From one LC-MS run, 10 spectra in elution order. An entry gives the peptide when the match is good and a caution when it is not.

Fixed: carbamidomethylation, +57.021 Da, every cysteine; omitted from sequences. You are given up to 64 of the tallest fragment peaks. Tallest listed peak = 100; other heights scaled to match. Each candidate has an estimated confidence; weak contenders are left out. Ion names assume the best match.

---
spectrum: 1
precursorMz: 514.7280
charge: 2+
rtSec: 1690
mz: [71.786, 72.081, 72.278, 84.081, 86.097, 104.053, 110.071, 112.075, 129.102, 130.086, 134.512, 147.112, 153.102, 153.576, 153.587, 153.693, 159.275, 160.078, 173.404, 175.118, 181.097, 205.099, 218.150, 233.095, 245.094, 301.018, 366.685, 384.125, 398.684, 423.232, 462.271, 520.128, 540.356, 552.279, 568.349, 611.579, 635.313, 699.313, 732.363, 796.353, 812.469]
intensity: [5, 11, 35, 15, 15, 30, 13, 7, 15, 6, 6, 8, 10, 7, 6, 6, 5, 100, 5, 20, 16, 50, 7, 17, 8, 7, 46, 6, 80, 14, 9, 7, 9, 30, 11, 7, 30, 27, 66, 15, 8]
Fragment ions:
- 175.118: y(1) +R
- 423.232: y(3) +TF
- 552.279: y(4) +E
- 699.313: y(5) +M[+15.9949]
- 796.353: y(6) +P
- 398.684: y(6)^2+
- 233.095: b(2) +MT
- 635.313: y(5)-CH4SO
- 732.363: y(6)-CH4SO
- 366.685: y(6)-CH4SO^2+
- 205.099: a(2)
- 104.053: imm(M)
Interpretation: MTPM[+15.9949]ETFR - confident
PTMs: oxidation on M4; Theoretical neutral mass: 1027.4467 Da; Share of listed intensity explained: 54%; Taxon: Nitrospira moscoviensis

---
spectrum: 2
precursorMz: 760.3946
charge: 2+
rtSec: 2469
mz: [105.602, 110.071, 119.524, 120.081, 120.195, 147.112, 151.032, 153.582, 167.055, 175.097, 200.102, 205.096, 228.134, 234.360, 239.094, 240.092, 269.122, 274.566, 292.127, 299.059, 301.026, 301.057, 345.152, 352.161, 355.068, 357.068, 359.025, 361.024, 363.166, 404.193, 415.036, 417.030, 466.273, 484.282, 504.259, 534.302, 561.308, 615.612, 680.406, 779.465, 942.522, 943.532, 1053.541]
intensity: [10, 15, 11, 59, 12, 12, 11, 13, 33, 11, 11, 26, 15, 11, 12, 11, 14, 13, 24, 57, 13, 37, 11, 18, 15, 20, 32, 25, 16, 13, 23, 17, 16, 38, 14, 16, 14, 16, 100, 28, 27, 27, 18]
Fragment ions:
- 147.112: y(1) +K
- 484.282: y(4) +HSI
- 680.406: y(6) +PV
- 779.465: y(7) +V
- 942.522: y(8) +Y
- 205.096: b(2) +FG
- 292.127: b(3) +S
- 466.273: y(4)-H2O
- 363.166: internal AQY
- 534.302: internal PVHSI
- 110.071: imm(H)
- 120.081: imm(F)
- 943.532: y(8) M+1
Interpretation: FGSSAQYVPVHSIK - fairly confident
PTMs: none; Theoretical neutral mass: 1518.7831 Da; Share of listed intensity explained: 43%; Taxon: Nitrospira moscoviensis

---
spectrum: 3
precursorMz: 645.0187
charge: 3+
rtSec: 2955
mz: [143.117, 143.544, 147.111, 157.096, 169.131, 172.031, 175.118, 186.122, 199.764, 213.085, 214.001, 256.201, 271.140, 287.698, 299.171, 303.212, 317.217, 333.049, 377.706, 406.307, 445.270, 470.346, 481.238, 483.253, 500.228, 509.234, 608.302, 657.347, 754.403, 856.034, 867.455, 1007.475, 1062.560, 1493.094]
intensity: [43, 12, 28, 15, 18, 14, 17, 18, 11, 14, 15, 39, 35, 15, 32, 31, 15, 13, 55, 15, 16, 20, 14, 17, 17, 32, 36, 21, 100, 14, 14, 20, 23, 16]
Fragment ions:
- 147.111: y(1) +K
- 317.217: y(3) +AV
- 445.270: y(4) +Q
- 657.347: y(6) +PD
- 754.403: y(7) +P
- 377.706: y(7)^2+
- 157.096: b(2) +GV
- 271.140: b(3) +N
- 481.238: b(5)-NH3
- 1062.560: b(10)-H2O
- 299.171: internal QAV
- 509.234: internal PPDQA
- 608.302: internal PPDQAV
Interpretation: GVNVQRPDLTVPPDQAVK - fairly confident
PTMs: none; Theoretical neutral mass: 1932.0429 Da; Share of listed intensity explained: 52%; Taxon: Nitrospira moscoviensis

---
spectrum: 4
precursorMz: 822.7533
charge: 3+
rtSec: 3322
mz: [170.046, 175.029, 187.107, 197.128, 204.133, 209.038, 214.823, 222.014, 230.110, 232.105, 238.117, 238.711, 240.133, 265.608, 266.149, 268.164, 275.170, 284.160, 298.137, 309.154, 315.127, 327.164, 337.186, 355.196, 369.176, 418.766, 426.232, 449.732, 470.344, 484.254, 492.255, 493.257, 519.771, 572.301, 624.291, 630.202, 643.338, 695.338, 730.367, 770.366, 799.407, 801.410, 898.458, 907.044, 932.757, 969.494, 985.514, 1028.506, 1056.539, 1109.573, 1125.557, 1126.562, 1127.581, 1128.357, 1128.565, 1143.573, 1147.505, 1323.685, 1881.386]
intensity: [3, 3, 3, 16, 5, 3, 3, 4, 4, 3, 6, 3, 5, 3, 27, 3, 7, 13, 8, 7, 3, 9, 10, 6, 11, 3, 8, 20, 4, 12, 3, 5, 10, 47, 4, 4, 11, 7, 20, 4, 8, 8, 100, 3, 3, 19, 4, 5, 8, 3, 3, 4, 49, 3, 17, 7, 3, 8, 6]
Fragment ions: no ion series assigned
Interpretation: none found

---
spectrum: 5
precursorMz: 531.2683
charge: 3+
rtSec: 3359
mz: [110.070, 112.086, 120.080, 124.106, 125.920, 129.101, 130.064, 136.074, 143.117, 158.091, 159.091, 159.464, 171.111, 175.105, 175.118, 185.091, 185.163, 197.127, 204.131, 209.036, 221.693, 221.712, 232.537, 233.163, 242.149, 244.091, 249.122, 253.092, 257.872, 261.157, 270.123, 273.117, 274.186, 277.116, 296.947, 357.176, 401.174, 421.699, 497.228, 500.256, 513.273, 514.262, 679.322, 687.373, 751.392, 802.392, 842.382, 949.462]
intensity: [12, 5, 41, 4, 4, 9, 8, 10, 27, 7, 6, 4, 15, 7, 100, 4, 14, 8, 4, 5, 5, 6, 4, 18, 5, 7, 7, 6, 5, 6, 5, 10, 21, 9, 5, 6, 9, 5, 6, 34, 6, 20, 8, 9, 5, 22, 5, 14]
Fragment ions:
- 175.118: y(1) +R
- 500.256: y(4) +PNN
- 171.111: b(2) +AV
- 158.091: y(1)-NH3
- 143.117: a(2)
- 110.070: imm(H)
- 112.086: imm(R-NH3)
- 159.091: imm(W)
Interpretation: AVQWIEDHLPNNR - fairly confident
PTMs: none; Theoretical neutral mass: 1590.7903 Da; Share of listed intensity explained: 37%; Taxon: Nitrospira moscoviensis

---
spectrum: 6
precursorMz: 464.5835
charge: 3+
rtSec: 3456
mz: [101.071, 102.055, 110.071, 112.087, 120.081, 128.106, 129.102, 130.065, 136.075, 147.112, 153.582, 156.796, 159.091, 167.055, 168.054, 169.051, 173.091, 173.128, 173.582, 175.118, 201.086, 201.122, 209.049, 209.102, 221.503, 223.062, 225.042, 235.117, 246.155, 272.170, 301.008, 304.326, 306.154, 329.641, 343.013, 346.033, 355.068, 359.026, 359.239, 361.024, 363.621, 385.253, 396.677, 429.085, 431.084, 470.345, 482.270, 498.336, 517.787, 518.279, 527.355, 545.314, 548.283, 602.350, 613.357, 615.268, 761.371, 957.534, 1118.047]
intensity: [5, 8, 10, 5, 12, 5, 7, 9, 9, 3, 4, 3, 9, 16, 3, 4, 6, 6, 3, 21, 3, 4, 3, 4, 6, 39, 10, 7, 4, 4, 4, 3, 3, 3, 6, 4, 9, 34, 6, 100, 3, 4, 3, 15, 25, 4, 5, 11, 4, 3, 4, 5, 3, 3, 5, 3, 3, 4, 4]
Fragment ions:
- 175.118: y(1) +R
- 246.155: y(2) +A
- 359.239: y(3) +I
- 545.314: y(4) +W
- 957.534: y(8)
- 201.086: b(2) +AE
- 173.091: a(2)
- 102.055: imm(E)
- 110.071: imm(H)
- 112.087: imm(R-NH3)
- 159.091: imm(W)
Interpretation: AEPHALEVWIAR - fairly confident
PTMs: none; Theoretical neutral mass: 1390.7357 Da; Share of listed intensity explained: 16%; Taxon: Nitrospira moscoviensis

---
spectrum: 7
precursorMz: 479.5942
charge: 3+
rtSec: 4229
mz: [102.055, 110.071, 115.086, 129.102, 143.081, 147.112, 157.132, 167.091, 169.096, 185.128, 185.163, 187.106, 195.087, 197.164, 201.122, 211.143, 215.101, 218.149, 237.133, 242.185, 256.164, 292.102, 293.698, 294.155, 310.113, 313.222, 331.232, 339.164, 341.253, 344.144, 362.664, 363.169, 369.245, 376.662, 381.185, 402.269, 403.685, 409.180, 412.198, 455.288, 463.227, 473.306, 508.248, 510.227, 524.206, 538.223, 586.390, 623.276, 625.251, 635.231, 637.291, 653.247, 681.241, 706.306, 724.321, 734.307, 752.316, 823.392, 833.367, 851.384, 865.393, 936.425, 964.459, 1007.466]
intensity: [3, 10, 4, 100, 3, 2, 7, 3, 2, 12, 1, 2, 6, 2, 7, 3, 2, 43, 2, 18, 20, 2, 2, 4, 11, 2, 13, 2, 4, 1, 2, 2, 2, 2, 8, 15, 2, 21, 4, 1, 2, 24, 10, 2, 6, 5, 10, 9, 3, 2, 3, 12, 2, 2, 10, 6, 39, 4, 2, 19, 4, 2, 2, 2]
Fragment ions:
- 218.149: y(2) +KA
- 331.232: y(3) +L
- 402.269: y(4) +A
- 473.306: y(5) +A
- 586.390: y(6) +L
- 293.698: y(6)^2+
- 215.101: b(2) +VD
- 409.180: b(4) +GH
- 508.248: b(5) +V
- 623.276: b(6) +D
- 752.316: b(7) +E
- 376.662: b(7)^2+
- 851.384: b(8) +V
- 964.459: b(9) +L
- 201.122: y(2)-NH3
- 313.222: y(3)-H2O
- 734.307: b(7)-H2O
- 833.367: b(8)-H2O
- 187.106: a(2)
- 381.185: a(4)
- 724.321: a(7)
- 823.392: a(8)
- 115.086: internal AA-CO
- 143.081: internal AA
- 157.132: internal LA-CO
- 167.091: internal GH-CO
- 185.128: internal LA
- 195.087: internal GH
- 237.133: internal HV
- 242.185: internal LK
- 256.164: internal LAA
- 294.155: internal GHV
- 310.113: internal DGH
- 344.144: internal VDE
- 369.245: internal LAAL
- 102.055: imm(E)
- 110.071: imm(H)
Interpretation: VDGHVDEVLAALKA - confident
PTMs: none; Theoretical neutral mass: 1435.7671 Da; Share of listed intensity explained: 67%; Taxon: Nitrospira moscoviensis

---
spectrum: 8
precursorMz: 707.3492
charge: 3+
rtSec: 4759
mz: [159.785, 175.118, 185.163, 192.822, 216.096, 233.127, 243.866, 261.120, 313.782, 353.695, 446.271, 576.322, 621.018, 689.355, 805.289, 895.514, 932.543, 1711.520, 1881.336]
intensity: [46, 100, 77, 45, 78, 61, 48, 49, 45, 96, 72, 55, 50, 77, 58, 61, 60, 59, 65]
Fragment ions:
- 175.118: y(1) +R
- 446.271: y(4) +LGT
- 353.695: y(6)^2+ +PY
- 932.543: y(8) +LI
- 689.355: y(6)-NH3
Interpretation: MEQQNLSQNDLIPYLGTR - tentative

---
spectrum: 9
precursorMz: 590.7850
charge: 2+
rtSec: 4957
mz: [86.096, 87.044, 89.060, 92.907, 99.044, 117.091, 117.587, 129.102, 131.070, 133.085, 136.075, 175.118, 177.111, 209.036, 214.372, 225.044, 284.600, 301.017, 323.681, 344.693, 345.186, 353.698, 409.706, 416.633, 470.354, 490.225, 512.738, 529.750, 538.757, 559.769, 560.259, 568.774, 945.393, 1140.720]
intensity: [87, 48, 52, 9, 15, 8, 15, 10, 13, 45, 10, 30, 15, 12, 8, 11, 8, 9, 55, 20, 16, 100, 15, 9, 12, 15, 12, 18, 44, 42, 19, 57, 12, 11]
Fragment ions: no ion series assigned
Interpretation: unidentified

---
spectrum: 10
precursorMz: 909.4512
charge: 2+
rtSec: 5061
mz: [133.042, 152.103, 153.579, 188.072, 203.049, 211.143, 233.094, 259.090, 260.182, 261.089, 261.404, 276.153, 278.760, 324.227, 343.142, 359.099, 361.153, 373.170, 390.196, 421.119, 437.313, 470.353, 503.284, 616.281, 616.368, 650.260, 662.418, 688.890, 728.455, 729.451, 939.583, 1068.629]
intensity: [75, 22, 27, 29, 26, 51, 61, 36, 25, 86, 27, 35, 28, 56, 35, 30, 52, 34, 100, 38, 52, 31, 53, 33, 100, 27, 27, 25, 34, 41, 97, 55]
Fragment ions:
- 276.153: y(2) +EK
- 390.196: y(3) +N
- 503.284: y(4) +I
- 616.368: y(5) +L
- 729.451: y(6) +I
- 939.583: y(8) +PL
- 1068.629: y(9) +E
- 261.089: b(2) +ME
- 421.119: b(3) +C
- 373.170: y(3)-NH3
- 233.094: a(2)
- 211.143: internal PL
- 259.090: internal EE
- 324.227: internal PLI
- 343.142: internal CSL-H2O
- 361.153: internal CSL
- 437.313: internal PLIL
- 133.042: imm(C(cam))
Interpretation: MECSLEEPLILINEK - confident
PTMs: only the fixed ones; Theoretical neutral mass: 1816.8951 Da; Share of listed intensity explained: 73%; Taxon: Nitrospira moscoviensis

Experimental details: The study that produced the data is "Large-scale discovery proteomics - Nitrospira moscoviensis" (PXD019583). Sampled organism(s): Nitrospira moscoviensis. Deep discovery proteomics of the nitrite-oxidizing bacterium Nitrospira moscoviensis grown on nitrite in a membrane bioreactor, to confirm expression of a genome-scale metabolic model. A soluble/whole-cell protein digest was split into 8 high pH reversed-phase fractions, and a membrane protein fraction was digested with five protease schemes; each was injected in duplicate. Sample conditions: run type: fraction series; strain: M-1; genome: NZ_CP011801.1; material: cells; medium: NOB mineral salts medium with nitrite; setting: membrane bioreactor, steady state; extract: soluble protein fraction, high pH reversed-phase fractionated; fraction: high pH fraction 5. The proteins were cleaved with trypsin. For these measurements the instrument was Q Exactive.